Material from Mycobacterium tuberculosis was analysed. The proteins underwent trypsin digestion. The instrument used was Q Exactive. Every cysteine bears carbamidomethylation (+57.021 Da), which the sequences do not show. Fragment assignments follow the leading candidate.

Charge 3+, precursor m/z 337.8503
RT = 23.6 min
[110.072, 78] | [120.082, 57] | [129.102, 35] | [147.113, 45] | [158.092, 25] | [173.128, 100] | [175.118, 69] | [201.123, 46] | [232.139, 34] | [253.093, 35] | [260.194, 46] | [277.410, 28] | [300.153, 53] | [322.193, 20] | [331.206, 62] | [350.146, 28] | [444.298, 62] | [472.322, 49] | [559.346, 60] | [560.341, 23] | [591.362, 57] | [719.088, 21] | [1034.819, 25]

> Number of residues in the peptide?
Its length is 9 residues.

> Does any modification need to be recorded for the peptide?
Negative.

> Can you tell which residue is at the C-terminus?
Arginine [R].

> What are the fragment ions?
175.118 y1 +R, 232.139 y2 +G, 331.206 y3 +V, 444.298 y4 +L, 591.362 y5 +F, 158.092 y1-17, 253.093 internal-DH, 350.146 internal-PDH, 110.072 imm. H, 120.082 imm. F

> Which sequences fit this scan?
APDHFLVGR
Reliability: very strong